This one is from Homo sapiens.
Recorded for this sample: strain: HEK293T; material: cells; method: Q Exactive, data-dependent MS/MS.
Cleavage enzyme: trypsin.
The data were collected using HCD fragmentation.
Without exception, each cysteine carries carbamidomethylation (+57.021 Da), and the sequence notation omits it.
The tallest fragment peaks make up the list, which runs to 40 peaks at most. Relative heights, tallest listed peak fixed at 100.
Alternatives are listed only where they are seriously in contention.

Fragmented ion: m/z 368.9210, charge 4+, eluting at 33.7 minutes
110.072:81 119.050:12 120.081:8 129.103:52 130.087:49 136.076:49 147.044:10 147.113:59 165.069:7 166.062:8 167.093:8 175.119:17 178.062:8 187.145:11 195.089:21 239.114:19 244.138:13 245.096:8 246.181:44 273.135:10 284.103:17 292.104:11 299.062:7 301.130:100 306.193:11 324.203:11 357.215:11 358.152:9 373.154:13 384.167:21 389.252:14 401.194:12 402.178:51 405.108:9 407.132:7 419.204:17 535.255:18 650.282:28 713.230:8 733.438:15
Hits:
- YHTINGHN(+0.98)CEVK 85%
- YHTIN(+0.98)GHNCEVK 15%
Modifications: deamidation on N8; Theoretical neutral mass: 1471.6514 Da; Matched intensity: 71%; Bonds covered: 6 of 11; Protein's organism: Homo sapiens; Residues whose order the peaks leave open: Y1-H2, I4-H7, C9-E10
Labelled peaks for the first candidate:
110.072 81 imm. H
119.050 12 ?
120.081 8 ?
129.103 52 y1-H2O
130.087 49 y1-NH3
136.076 49 imm. Y
147.044 10 ?
147.113 59 y1
165.069 7 ?
166.062 8 ?
167.093 8 internal GH-CO
175.119 17 ?
178.062 8 ?
187.145 11 ?
195.089 21 internal GH
239.114 19 internal HT
244.138 13 ?
245.096 8 ?
246.181 44 y2
273.135 10 a2
284.103 17 ?
292.104 11 ?
299.062 7 ?
301.130 100 b2
306.193 11 ?
324.203 11 ?
357.215 11 y3-H2O
358.152 9 ?
373.154 13 ?
384.167 21 b3-H2O
389.252 14 ?
401.194 12 ?
402.178 51 b3
405.108 9 internal N(+0.98)CE
407.132 7 ?
419.204 17 ?
535.255 18 y4
650.282 28 y5
713.230 8 ?
733.438 15 ?